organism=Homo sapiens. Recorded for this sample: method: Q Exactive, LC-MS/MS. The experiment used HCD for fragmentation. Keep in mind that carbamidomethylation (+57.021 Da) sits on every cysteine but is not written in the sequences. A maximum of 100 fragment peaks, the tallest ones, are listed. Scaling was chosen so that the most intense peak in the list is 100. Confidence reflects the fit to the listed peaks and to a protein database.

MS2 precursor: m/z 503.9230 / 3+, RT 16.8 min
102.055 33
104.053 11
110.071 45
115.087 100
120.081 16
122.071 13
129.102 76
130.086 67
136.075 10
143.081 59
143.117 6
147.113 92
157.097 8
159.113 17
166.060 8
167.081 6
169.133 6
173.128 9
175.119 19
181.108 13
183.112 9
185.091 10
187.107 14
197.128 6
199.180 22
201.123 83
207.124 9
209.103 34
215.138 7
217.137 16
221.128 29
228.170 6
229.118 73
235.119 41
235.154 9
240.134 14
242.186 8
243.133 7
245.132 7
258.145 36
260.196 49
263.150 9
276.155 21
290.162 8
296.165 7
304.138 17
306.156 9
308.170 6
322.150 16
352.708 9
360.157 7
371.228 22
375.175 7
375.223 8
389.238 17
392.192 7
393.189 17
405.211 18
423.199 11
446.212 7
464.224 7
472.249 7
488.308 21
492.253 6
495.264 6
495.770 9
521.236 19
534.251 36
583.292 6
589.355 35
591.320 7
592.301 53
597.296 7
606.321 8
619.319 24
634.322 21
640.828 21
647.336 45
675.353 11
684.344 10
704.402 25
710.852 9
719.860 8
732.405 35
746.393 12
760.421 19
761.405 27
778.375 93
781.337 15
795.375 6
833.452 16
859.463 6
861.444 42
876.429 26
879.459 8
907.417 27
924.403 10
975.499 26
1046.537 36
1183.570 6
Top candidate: AASPHAVDGN[+0.9840]TVELK (confidence 99%)
Modified residues: deamidation on N10
Precursor error: +0.1 ppm
Species: Homo sapiens
Neutral mass: 1508.747 Da
Assigned peaks: {"147.113": "y1+", "260.196": "y2+", "389.238": "y3+", "488.308": "y4+", "589.355": "y5+", "761.405": "y7+", "876.429": "y8+", "975.499": "y9+", "1046.537": "y10+", "592.301": "y11++", "640.828": "y12++", "684.344": "y13++", "719.860": "y14++", "143.081": "b2+", "464.224": "b5+", "129.102": "y1-H2O+", "130.086": "y1-NH3+", "242.186": "y2-H2O+", "371.228": "y3-H2O+", "583.292": "y11-H2O++", "710.852": "y14-H2O++", "446.212": "b5-H2O+", "115.087": "a2+", "304.138": "internal SPH-H2O", "306.156": "internal PHA", "308.170": "internal HAV", "322.150": "internal SPH", "393.189": "internal ASPH", "423.199": "internal HAVD", "102.055": "Imm-E", "110.071": "Imm-H"}